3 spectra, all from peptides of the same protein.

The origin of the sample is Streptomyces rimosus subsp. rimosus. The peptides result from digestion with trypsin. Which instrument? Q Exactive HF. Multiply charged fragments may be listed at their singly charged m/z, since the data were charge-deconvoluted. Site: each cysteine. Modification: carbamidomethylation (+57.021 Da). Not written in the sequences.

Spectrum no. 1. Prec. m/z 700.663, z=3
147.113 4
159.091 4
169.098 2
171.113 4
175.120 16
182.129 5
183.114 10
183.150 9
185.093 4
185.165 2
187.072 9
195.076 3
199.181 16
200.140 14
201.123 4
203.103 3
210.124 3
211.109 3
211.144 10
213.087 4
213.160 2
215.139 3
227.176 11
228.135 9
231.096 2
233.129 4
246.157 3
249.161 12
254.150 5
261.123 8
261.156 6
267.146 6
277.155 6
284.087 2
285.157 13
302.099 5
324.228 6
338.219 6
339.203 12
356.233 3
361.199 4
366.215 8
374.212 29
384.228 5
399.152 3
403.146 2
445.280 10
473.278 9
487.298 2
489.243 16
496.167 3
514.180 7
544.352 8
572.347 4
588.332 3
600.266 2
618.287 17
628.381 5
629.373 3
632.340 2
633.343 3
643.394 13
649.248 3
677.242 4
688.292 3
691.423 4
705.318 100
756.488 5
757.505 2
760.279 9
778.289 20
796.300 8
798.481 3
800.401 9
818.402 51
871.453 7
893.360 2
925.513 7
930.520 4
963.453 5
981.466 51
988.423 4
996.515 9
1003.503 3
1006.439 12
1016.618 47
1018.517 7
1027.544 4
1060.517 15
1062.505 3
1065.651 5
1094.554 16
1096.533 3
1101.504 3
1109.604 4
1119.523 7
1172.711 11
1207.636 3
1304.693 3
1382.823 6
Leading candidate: ETGEDYTPLLYLSEDQAR
Reliability: 0.99
Ion assignments:
mz,ion
175.120,y1
183.114,internal LS-H2O
183.150,internal PL-CO
187.072,internal GE
199.181,internal LL-CO
201.123,internal LS
203.103,a2
211.144,internal PL
213.087,b2-H2O
227.176,internal LL
231.096,b2
246.157,y2
249.161,internal LY-CO
277.155,internal LY
284.087,internal GED-H2O
302.099,internal GED
324.228,internal PLL
374.212,y3
399.152,b4-H2O
403.146,internal TGED
489.243,y4
514.180,b5-H2O
618.287,y5
677.242,b6-H2O
688.292,y6-NH3
705.318,y6
778.289,b7-H2O
796.300,b7
818.402,y7
893.360,b8
963.453,y8-H2O
981.466,y8
988.423,b9-H2O
1006.439,b9
1094.554,y9
1101.504,b10-H2O
1119.523,b10
1207.636,y10
1304.693,y11

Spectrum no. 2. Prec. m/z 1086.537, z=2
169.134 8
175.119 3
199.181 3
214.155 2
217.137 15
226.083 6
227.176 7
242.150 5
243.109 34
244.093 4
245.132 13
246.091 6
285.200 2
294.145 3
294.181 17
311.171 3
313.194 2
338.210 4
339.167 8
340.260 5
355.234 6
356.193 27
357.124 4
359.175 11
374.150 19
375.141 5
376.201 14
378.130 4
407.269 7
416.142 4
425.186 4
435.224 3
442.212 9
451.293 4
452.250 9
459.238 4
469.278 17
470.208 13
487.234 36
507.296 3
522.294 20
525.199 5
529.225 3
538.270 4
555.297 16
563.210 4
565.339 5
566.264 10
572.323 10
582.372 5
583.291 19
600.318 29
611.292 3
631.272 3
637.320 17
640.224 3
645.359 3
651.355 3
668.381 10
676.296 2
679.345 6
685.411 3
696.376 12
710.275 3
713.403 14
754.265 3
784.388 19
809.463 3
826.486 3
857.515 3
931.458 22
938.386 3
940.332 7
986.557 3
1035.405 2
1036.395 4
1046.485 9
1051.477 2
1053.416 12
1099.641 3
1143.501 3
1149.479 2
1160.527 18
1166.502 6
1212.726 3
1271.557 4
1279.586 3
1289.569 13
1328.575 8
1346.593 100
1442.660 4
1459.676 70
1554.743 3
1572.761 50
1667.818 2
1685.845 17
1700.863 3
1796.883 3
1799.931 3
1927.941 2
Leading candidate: IMNQLLLGENDFFDDIFK
Reliability: 0.99
Ion assignments:
mz,ion
199.181,internal LL-CO
214.155,internal QL-CO
217.137,a2
226.083,internal EN-H2O
227.176,internal LL
242.150,internal QL
243.109,internal NQ
244.093,internal EN
245.132,b2
246.091,internal MN
294.181,y2
340.260,internal LLL
355.234,internal QLL
356.193,internal NQL
359.175,b3
374.150,internal MNQ
378.130,internal FDD
407.269,y3
416.142,internal GEND
459.238,a4
469.278,internal NQLL
470.208,b4-NH3
487.234,b4
522.294,y4
525.199,internal DFFD
572.323,a5
583.291,b5-NH3
600.318,b5
637.320,y5
685.411,a6
696.376,b6-NH3
713.403,b6
784.388,y6
809.463,b7-NH3
826.486,b7
931.458,y7
1046.485,y8
1143.501,y9-NH3
1160.527,y9
1271.557,y10-H2O
1289.569,y10
1328.575,y11-H2O
1346.593,y11
1442.660,y12-NH3
1459.676,y12
1554.743,y13-H2O
1572.761,y13
1685.845,y14
1796.883,y15-NH3
1927.941,y16

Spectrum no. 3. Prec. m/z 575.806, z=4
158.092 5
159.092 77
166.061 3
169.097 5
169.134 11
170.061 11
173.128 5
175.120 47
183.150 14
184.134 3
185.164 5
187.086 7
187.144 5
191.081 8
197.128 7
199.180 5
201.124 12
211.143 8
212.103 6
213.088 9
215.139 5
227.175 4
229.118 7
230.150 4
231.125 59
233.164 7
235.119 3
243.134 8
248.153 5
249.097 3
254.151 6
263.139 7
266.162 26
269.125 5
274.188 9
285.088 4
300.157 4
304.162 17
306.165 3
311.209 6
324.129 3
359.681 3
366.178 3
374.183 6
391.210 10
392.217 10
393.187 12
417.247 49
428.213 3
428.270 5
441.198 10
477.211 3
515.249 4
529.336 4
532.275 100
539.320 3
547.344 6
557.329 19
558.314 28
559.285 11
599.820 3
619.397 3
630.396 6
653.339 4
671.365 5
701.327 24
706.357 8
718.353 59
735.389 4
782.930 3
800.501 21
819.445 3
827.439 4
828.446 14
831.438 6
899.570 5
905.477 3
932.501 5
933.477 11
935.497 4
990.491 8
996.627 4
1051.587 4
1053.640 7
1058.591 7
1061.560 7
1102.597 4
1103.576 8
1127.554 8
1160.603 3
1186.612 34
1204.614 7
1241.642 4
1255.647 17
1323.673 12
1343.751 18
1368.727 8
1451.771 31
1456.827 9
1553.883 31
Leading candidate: KHPDLDIIEHGLTLWDLER
Reliability: 0.99
Ion assignments:
mz,ion
158.092,y1-NH3
159.092,Imm-W
175.120,y1
187.144,internal LT-CO
197.128,internal LT-H2O
199.180,internal II-CO
201.124,internal DL-CO
213.088,internal PD
215.139,internal LT
227.175,internal II
229.118,internal DL
235.119,internal HP
243.134,internal IE
248.153,b2-H2O
266.162,b2
304.162,y2
324.129,internal EHG
359.681,y5++
417.247,y3
441.198,internal PDLD
515.249,y4-NH3
532.275,y4
599.820,b10++
701.327,y5-NH3
706.357,b6
718.353,y5
735.389,b13++
782.930,b14-H2O++
819.445,b7
831.438,y6
932.501,y7
933.477,b16-H2O++
1061.560,b9
1102.597,y9
1255.647,b11
1368.727,b12
1451.771,b13-H2O

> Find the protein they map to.
Multifunctional 2-oxoglutarate metabolism enzyme (kgd, A0ABY3YYC2).

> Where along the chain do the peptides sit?
IMNQLLLGENDFFDDIFK (390-407), KHPDLDIIEHGLTLWDLER (462-480), ETGEDYTPLLYLSEDQAR (976-993).

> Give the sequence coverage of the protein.
Out of 1281 residues, 55; that is 4%.